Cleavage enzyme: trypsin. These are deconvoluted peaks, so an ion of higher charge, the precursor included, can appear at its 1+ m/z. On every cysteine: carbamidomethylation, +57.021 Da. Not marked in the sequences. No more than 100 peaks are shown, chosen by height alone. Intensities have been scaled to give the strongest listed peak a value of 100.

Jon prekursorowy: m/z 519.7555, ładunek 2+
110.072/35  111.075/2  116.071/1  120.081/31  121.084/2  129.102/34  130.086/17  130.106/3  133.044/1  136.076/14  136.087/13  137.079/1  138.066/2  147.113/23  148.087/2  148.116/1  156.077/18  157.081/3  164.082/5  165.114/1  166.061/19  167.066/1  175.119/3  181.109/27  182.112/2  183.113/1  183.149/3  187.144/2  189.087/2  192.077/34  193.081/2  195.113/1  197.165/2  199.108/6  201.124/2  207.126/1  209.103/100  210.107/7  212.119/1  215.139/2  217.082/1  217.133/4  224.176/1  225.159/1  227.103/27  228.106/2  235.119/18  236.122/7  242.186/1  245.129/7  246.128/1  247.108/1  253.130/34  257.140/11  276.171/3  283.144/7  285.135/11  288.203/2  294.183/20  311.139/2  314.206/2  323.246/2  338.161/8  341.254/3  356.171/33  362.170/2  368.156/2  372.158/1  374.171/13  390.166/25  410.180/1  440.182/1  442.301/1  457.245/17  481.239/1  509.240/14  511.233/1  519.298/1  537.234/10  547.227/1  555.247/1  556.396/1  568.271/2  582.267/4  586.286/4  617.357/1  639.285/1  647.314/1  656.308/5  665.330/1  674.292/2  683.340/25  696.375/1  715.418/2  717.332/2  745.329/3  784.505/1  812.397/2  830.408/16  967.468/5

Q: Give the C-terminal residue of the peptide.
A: K = lysine.

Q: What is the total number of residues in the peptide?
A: It has 8 residues.

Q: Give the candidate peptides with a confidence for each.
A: AHFPEYFK
Confidence: 0.99
Alternatives: none found

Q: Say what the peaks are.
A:
- 147.113: y1
- 294.183: y2
- 457.245: y3
- 586.286: y4
- 683.340: y5
- 830.408: y6
- 967.468: y7
- 209.103: b2
- 356.171: b3
- 582.267: b5
- 745.329: b6
- 129.102: y1-H2O
- 130.086: y1-NH3
- 276.171: y2-H2O
- 568.271: y4-H2O
- 285.135: y4-NH3 2+
- 665.330: y5-H2O
- 812.397: y6-H2O
- 338.161: b3-H2O
- 181.109: a2
- 717.332: a6
- 199.108: int. PE-CO
- 217.133: int. FP-CO
- 227.103: int. PE
- 245.129: int. FP
- 283.144: int. YF-CO
- 311.139: int. YF
- 372.158: int. PEY-H2O
- 374.171: int. FPE
- 390.166: int. PEY
- 440.182: int. EYF
- 511.233: int. HFPE
- 537.234: int. FPEY
- 110.072: imm. H
- 120.081: imm. F
- 136.076: imm. Y
- 111.075: imm. H 13C
- 121.084: imm. F 13C
- 130.106: y1-H2O 13C
- 137.079: imm. Y 13C
- 148.116: y1 13C
- 182.112: a2 13C
- 210.107: b2 13C
- 228.106: int. PE 13C

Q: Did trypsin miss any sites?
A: No missed cleavages.

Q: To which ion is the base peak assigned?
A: The signal at m/z 209.103 corresponds to b2, namely the first 2 residues (AH), charge 1+.

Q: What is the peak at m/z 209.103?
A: m/z: 209.103 | Ion: b2 | Description: the first 2 residues (AH), charge 1+

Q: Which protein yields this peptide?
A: NADH dehydrogenase [ubiquinone] 1 beta subcomplex subunit 9 (LOC118277210, A0A2H1WY34, Spodoptera frugiperda), residues 111 to 118.